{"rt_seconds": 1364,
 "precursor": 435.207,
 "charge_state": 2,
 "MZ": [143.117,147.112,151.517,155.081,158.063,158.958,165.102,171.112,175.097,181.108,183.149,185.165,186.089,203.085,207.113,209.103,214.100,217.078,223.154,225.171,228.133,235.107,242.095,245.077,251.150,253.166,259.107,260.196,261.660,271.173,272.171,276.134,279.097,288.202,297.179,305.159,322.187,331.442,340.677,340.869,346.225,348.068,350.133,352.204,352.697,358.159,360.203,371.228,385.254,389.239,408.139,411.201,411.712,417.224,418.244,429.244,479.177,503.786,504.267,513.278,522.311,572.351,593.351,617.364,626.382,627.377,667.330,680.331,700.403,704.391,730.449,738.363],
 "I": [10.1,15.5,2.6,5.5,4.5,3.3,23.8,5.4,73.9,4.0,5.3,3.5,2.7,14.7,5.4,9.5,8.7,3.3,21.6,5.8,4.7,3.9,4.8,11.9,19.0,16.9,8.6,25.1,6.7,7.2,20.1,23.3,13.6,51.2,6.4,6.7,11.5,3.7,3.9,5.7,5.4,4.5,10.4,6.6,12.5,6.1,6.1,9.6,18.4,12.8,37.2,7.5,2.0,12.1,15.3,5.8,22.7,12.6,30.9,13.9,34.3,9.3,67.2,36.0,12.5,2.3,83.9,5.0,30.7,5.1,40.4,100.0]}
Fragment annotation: y6 at 738.363 | y5 at 667.330 | int. YDE at 408.139 | y4 at 504.267 | y2 at 260.196 | int. AYDE at 479.177 | y1 at 147.112 | b2 at 203.085 | y3 at 389.239 | int. AYD at 350.133 | y3-H2O at 371.228 | int. DEI at 358.159
Peptide: MAYDEIK
Estimated probability: 99%
Chemical formula: C38H60N8O13S
Bonds covered: 6 of 6
Protein: COP9 signalosome complex subunit 1 (CSN1, P45432)
Residues: 72-78
Neutral mass: 868.399 Da

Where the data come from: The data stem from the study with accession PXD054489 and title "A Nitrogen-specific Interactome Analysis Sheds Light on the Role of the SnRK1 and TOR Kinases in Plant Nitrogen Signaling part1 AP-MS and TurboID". The specimen is from Arabidopsis thaliana. Conditions of this sample: strain: PSB-D cell culture; material: cell suspension culture cells. The digest was prepared with trypsin. Measured on Q Exactive.